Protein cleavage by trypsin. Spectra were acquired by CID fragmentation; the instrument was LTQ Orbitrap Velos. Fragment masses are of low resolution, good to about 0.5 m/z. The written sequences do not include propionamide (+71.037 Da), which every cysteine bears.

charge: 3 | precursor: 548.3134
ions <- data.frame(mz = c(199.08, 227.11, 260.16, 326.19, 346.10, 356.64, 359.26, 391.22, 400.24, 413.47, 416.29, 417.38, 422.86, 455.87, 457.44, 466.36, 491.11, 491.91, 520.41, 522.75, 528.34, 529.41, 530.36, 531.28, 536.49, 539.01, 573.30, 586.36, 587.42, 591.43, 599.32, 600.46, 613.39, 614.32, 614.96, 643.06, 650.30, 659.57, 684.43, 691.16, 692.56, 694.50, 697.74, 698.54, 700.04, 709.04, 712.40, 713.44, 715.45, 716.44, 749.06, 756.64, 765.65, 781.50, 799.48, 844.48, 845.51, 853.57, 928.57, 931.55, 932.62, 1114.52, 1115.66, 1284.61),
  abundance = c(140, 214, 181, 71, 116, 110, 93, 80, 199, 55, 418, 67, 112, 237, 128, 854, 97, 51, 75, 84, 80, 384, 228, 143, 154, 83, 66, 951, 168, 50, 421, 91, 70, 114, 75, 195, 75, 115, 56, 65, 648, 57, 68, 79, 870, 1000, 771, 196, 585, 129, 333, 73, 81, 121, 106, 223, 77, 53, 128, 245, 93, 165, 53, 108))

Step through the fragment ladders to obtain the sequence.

The 3+ precursor at m/z 548.3134 corresponds to a neutral mass of 1641.918 Da.

The y series goes from the C-terminus, and its starting value is water plus a proton (19.018):
y2 260.16: +241.14 = possibly K/Q + L/I (order not shown)
y3 359.26: +99.10 = V
y4 416.29: +57.03 = G
y6 586.36: +170.07 = possibly A + V, or G + L/I (order not shown)
y7 715.45: +129.09 = E
y8 844.48: +129.03 = E
y9 931.55: +87.07 = S
The whole peptide (MH+) lies 711.38 above the last y ion, matching an unread stretch

b series, N-terminal residue first, counted from a proton (1.007):
b2 227.11: +226.10 = possibly E + P, or L/I + L/I (order not shown)
b3 326.19: +99.08 = V
b5 528.34: +202.15 = possibly A + M, or D + S, or T + T (order not shown)
b6 599.32: +70.98 = A
b7 712.40: +113.08 = L/I
b8 799.48: +87.08 = S
b9 928.57: +129.09 = E
b 1114.52: +185.95 = possibly W, or A + D, or E + G, or S + V (order not shown)
b 1284.61: +170.09 = possibly A + V, or G + L/I (order not shown)
From the final b ion to the whole peptide (MH+ minus water): 340.31 = an unread stretch

b 1114.52 plus y 586.36 differs from the neutral mass plus two protons by 56.95 = G
b 1114.52 plus y 416.29 differs from the neutral mass plus two protons by 113.12 = L/I

Partial sequence: <gap 226.10>V<gap 202.15>ALSEEGLGV<gap 241.14>. Mass does not tell L from I, so L stands for either.

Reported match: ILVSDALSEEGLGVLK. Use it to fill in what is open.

The gap of 226.10 is IL, calculated 226.168.
The gap of 202.15 is SD, calculated 202.059.
The gap of 241.14 is LK, calculated 241.179.
The whole peptide comes to 1641.919 Da, against 1641.918 measured.

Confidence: confident
Assigned peaks: y2+ at 260.16, y3+ at 359.26, y4+ at 416.29, y6+ at 586.36, y7+ at 715.45, y8+ at 844.48, y8++ at 422.86, y9+ at 931.55, y9++ at 466.36, y10++ at 522.75, y13++ at 659.57, y14++ at 709.04, y15++ at 765.65, b2+ at 227.11, b3+ at 326.19, b5+ at 528.34, b6+ at 599.32, b7+ at 712.40, b8+ at 799.48, b8++ at 400.24, b9+ at 928.57, b11+ at 1114.52, b12++ at 614.32, b13+ at 1284.61, b13++ at 643.06, b14++ at 692.56, b15++ at 749.06, y7-NH3+ at 698.54, y9-H2O++ at 457.44, y13-H2O++ at 650.30, y14-H2O++ at 700.04, y15-H2O++ at 756.64, b7-H2O+ at 694.50, b8-H2O++ at 391.22, b9-H2O++ at 455.87, b10-H2O++ at 520.41, a2+ at 199.08, a7+ at 684.43, y5+ or b10++ at 529.41, y4+ iso1 at 417.38, y6+ iso1 at 587.42, b6+ iso1 at 600.46, b7+ iso1 at 713.44, y7+ iso1 at 716.44, y8+ iso1 at 845.51, y9+ iso1 at 932.62